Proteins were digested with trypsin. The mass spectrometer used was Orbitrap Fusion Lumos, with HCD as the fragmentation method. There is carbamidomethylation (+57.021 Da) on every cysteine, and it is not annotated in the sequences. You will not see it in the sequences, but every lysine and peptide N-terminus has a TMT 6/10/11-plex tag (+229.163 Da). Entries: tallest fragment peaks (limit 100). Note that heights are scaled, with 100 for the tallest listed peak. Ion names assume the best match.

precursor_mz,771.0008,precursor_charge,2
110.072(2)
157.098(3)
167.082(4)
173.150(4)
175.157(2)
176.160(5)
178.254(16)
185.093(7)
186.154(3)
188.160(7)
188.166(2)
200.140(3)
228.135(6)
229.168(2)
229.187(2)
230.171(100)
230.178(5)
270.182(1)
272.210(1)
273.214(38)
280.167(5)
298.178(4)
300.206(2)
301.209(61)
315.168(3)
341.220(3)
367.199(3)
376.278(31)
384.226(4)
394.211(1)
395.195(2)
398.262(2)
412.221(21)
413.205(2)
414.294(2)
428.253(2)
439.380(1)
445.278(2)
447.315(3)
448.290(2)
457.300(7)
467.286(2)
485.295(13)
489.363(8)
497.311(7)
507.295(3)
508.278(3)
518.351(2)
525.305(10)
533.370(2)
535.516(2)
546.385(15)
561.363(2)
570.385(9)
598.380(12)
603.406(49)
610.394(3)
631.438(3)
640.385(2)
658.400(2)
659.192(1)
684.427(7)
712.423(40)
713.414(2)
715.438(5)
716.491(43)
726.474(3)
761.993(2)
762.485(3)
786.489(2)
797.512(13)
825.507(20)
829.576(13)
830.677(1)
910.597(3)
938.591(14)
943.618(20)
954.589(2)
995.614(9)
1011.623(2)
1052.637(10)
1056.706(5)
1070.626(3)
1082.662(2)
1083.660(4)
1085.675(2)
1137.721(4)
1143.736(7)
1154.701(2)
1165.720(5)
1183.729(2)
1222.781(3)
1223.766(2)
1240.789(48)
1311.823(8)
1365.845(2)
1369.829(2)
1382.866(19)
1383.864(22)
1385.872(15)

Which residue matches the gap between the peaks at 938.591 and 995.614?
The residue mass of glycine (G) is 57.021, which matches the gap of 57.023.

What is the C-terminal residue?
Lysine, i.e. K.

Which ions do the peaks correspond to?
230.171 (whole tag); 301.209 (b1); 603.406 (y4); 1240.789 (y10); 716.491 (y5); 712.423 (b5); 273.214 (a1); 376.278 (y1); 412.221 (int. PSLN); 943.618 (y7); 825.507 (b6); 546.385 (y3); 938.591 (b7); 797.512 (a6); 829.576 (y6); 485.295 (b3); 598.380 (b4); 525.305 (int. PSLNI); 1052.637 (b9); 570.385 (a4); 995.614 (b8); 489.363 (y2); 457.300 (a3); 1143.736 (y9); 684.427 (a5); 185.093 (int. PS); 228.135 (int. LN); 280.167 (int. PSL-H2O); 1165.720 (b10); 1056.706 (y8); 167.082 (int. PS-H2O); 298.178 (int. PSL); 1137.721 (a10); 762.485 (precursor-NH3^2); 157.098 (int. PS-CO); 200.140 (int. LN-CO); 341.220 (int. LNI); 315.168 (int. SLN); 1222.781 (y10-H2O); 910.597 (a7); 1223.766 (y10-NH3); 761.993 (precursor-H2O^2); 467.286 (b3-H2O); 428.253 (int. SLNI); 398.262 (b2)

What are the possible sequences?
APSLNILGGLK
Confidence: very high, 99%